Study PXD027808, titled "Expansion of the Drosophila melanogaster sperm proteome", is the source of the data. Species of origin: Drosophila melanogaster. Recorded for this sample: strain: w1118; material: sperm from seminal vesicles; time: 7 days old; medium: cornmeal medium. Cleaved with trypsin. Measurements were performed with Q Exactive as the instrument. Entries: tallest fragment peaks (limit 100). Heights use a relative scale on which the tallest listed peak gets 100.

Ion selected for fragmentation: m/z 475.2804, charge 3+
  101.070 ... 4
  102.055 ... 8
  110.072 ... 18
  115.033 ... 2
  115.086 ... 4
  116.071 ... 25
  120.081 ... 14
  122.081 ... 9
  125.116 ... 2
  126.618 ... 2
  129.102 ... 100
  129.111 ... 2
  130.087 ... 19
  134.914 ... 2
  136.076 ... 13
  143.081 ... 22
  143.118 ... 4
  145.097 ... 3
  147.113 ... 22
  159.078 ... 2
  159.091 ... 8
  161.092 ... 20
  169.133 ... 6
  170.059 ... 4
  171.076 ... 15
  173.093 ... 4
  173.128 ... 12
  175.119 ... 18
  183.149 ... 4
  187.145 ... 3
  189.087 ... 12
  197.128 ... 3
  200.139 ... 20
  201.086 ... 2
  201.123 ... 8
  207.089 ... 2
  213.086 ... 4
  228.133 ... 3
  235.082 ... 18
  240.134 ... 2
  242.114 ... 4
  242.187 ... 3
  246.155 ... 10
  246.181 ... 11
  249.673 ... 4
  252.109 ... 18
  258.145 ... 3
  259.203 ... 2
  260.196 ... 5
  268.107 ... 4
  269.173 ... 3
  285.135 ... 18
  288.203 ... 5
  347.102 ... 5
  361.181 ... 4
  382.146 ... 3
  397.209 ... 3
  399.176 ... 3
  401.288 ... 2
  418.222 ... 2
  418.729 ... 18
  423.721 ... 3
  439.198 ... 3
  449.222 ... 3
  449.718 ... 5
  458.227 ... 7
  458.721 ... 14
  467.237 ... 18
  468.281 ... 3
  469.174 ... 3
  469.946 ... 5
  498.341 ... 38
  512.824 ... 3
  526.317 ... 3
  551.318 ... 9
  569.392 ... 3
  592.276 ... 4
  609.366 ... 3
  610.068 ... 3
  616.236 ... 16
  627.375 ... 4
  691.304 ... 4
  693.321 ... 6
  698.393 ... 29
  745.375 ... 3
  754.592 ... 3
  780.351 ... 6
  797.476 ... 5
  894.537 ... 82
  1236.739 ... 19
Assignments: y1 +R (175.119), y2 +L (288.203), y3 +I (401.288), y4 +P (498.341), y4++ (249.673), y5 +E (627.375), y7 +VA (797.476), y8 +P (894.537), b2 +ST (189.087), y5-H2O (609.366), b2-H2O (171.076), b3-H2O (242.114), a2 (161.092), int. PVAE (397.209), imm(E) (102.055)
Rank 1: STAAAKPVAEPILR
Probability: 99%
PTMs: none; Molecular formula: C63H110N18O19; Calculated monoisotopic mass: 1422.8195 Da; Error: -0.1 ppm; Intensity explained: 25%; Bond coverage: 8 of 13; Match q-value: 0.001; Precursor neutral mass: 1422.819 Da; Stretches of unproven order: S1-T2, A3-K6, V8-A9